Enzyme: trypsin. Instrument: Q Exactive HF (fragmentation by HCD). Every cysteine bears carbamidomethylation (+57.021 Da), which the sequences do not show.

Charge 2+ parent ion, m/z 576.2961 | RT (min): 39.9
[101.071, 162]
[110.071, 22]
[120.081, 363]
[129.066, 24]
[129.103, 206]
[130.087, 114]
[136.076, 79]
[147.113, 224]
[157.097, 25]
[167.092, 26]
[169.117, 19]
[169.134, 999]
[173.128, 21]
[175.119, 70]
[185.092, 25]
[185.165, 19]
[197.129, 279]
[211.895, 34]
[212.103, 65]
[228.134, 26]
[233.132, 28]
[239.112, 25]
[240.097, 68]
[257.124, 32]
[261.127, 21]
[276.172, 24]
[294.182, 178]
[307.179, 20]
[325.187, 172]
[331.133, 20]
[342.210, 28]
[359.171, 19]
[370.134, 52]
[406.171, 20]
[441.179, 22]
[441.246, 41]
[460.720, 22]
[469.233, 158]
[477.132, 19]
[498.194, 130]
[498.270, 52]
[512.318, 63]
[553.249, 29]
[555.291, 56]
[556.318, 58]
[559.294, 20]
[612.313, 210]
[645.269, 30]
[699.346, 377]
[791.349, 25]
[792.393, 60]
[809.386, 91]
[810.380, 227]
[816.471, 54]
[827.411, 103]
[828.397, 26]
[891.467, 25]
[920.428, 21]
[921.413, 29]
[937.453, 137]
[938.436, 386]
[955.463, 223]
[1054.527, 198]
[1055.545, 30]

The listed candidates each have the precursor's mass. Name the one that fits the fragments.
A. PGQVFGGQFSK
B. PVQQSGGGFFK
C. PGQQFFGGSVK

Option B.

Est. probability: 0.99
Peak annotations: a2 169.134, y9-NH3 938.436, y7 699.346, imm. F 120.081, b2 197.129, y8-NH3 810.380, y1 147.113, y9 955.463, y6 612.313, y1-H2O 129.103, y10 1054.527, y2 294.182, b3 325.187, imm. Q 101.071, y9-H2O²⁺ 469.233, y9-H2O 937.453, y1-NH3 130.087, y8 827.411, y8-H2O 809.386, y5 555.291, y4 498.270, y3 441.246, internal QQ 257.124, internal VQ 228.134, y2-H2O 276.172, b3-H2O 307.179